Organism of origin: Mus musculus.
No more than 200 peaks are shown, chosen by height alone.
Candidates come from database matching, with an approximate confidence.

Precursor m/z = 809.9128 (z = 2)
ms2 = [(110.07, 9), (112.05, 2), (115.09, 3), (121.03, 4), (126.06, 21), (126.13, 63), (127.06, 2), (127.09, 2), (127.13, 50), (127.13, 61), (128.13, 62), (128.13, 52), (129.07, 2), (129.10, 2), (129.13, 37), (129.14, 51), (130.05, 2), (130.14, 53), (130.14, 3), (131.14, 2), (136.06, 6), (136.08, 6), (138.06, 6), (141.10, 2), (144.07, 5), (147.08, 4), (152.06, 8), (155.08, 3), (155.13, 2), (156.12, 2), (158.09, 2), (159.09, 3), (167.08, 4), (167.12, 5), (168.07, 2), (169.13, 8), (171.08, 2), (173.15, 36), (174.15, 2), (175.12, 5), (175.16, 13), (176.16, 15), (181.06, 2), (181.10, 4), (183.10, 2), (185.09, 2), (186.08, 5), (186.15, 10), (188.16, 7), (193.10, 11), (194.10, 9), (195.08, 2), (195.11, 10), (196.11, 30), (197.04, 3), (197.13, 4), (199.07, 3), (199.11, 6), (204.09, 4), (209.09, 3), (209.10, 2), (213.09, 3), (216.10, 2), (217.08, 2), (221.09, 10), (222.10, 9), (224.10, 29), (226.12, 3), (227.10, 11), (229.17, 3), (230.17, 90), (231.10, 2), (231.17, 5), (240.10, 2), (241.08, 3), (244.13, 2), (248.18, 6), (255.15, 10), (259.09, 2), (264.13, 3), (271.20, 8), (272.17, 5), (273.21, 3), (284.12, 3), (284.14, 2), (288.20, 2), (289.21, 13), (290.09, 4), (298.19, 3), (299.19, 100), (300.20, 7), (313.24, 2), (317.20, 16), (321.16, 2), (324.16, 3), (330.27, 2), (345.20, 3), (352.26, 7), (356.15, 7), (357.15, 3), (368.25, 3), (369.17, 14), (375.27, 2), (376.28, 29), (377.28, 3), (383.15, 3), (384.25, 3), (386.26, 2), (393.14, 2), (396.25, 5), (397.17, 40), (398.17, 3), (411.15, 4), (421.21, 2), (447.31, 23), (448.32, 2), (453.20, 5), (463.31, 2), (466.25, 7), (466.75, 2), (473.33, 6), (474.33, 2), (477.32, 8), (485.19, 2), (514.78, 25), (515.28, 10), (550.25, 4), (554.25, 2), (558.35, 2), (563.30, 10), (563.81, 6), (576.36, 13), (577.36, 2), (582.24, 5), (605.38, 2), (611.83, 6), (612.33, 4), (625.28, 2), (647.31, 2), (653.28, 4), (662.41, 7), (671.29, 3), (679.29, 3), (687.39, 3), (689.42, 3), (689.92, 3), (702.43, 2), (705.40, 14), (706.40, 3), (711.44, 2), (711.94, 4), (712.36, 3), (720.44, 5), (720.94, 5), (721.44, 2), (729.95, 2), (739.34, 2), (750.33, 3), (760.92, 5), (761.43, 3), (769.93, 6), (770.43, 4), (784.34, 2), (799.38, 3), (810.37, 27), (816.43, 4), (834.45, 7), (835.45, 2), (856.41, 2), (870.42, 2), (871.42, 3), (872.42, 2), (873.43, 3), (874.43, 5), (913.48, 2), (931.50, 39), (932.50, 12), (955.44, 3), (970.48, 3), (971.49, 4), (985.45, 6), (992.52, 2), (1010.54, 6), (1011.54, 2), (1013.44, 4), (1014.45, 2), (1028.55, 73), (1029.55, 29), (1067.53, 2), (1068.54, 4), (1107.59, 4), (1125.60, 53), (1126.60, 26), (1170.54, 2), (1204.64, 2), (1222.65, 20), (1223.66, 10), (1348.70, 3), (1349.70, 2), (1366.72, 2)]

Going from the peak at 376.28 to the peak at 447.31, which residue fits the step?
With a residue mass of 71.04, alanine (A) matches the gap of 71.03.

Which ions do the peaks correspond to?
376.28 y1
447.31 y2
576.36 y3
705.40 y4
834.45 y5
931.50 y6
466.25 y6^2+
1028.55 y7
514.78 y7^2+
1125.60 y8
563.30 y8^2+
1222.65 y9
611.83 y9^2+
397.17 b1
558.35 y3-H2O
687.39 y4-H2O
913.48 y6-H2O
1010.54 y7-H2O
1107.59 y8-H2O
1204.64 y9-H2O
396.25 b2-H3PO4
369.17 a1
760.92 prec-H3PO4^2+
324.16 int PPE
356.15 int PEE
421.21 int PPPE
453.20 int PPEE
485.19 int PEEE
550.25 int PPPEE
582.24 int PPEEE
647.31 int PPPPEE
653.28 int PPEEEA
679.29 int PPPEEE
230.17 whole tag
126.13 tag reporter
127.13 tag reporter
127.13 tag reporter
128.13 tag reporter
128.13 tag reporter
129.13 tag reporter
129.14 tag reporter
130.14 tag reporter
130.14 tag reporter
131.14 tag reporter
231.17 whole tag iso1
357.15 int PEE iso1
377.28 y1 iso1
398.17 b1 iso1
448.32 y2 iso1
466.75 y6^2+ iso1
515.28 y7^2+ iso1
563.81 y8^2+ iso1
577.36 y3 iso1
612.33 y9^2+ iso1
706.40 y4 iso1
761.43 prec-H3PO4^2+ iso1
835.45 y5 iso1
932.50 y6 iso1
1011.54 y7-H2O iso1
1029.55 y7 iso1
1126.60 y8 iso1
1223.66 y9 iso1

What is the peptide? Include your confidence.
* (tmt)-S(ph)PPPPEEEAK(tmt), probability 99%

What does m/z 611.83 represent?
You are looking at y9^2+ at m/z 611.83, which corresponds to the last 9 residues (PPPPEEEAK), charge 2+.